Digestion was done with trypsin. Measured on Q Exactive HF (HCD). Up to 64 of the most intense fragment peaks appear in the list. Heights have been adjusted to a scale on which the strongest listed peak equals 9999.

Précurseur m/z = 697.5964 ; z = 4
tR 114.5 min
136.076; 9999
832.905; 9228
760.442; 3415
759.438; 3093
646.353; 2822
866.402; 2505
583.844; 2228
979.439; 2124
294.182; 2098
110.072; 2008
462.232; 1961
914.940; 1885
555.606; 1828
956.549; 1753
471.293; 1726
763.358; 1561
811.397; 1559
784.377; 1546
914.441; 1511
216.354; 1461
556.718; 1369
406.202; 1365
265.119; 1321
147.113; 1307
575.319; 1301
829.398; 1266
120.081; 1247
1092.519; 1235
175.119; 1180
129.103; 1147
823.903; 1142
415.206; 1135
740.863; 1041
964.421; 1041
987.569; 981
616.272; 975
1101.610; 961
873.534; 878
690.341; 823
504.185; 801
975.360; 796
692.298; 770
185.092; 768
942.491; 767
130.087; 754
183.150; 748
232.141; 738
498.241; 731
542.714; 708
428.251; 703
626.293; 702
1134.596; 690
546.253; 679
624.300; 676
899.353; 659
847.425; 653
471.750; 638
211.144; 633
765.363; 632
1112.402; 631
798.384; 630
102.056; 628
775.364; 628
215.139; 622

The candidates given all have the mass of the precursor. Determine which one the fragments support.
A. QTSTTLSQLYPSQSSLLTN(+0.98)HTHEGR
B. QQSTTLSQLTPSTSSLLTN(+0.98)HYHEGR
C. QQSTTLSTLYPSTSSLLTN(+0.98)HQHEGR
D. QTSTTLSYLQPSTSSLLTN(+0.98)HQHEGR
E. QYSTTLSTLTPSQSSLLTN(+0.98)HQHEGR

C (QQSTTLSTLYPSTSSLLTN(+0.98)HQHEGR). Matching b and y ions: 10 for A, 4 for B, 14 for C, 12 for D and 8 for E.

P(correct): 0.95
Peak labels:
102.06 → immonium E
110.07 → immonium H
136.08 → immonium Y
175.12 → y1
185.09 → internal-PS
215.14 → internal-TL
232.14 → y2
498.24 → y4
546.25 → b5
555.61 → y15+++
690.34 → y12++
740.86 → y13++
763.36 → y6
784.38 → y14++
823.90 → y15-H2O++
829.40 → b8-H2O
832.91 → y15++
847.43 → b8
914.44 → y16++
914.94 → y16++ isotope
942.49 → b9-H2O
979.44 → y8
1092.52 → y9